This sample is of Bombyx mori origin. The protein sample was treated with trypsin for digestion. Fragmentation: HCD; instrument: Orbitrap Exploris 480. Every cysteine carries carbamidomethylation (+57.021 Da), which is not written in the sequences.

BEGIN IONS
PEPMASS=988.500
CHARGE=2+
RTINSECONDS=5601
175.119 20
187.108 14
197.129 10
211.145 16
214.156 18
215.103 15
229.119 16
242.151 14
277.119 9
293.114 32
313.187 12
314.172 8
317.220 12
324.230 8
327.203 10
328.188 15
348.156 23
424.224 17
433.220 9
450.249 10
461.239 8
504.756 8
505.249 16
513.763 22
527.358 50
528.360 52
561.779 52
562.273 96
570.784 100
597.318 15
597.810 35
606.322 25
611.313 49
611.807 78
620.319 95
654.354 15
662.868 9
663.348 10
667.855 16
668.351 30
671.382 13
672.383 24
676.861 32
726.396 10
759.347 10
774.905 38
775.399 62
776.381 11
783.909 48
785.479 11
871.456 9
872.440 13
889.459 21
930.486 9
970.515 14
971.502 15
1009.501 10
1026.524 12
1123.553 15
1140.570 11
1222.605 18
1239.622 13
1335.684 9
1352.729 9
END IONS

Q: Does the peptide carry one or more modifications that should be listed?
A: No.

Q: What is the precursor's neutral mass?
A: It comes to 1974.985 Da, via (m/z − 1.00728) × 2.

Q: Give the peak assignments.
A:
187.108	VD-28 internal
214.156	a2
215.103	VD internal
229.119	VE internal
242.151	b2
293.114	y2-18
313.187	b3
314.172	VDV internal
327.203	NVI internal
328.188	IVD internal
433.220	b4-17
450.249	b4
504.756	b8-18^2+
505.249	b8-17^2+
513.763	b8^2+
561.779	b9-18^2+
562.273	b9-17^2+
570.784	b9^2+
611.313	b10-18^2+
611.807	b10-17^2+
620.319	b10^2+
667.855	b11-18^2+
668.351	b11-17^2+
676.861	b11^2+
726.396	b12^2+
759.347	b6-17
774.905	b13-18^2+
775.399	b13-17^2+
776.381	b6
783.909	b13^2+
871.456	b7-18
872.440	b7-17
889.459	b7
1009.501	b8-17
1026.524	b8
1140.570	b9
1222.605	b10-17
1239.622	b10
1335.684	b11-17
1352.729	b11

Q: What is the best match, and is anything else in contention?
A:
#1 QLAHYYLHNVIVDVEY [firm, 99%]

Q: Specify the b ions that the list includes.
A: b2, b3, b4, b6, b7, b8, b9, b10, b11, b12 and b13.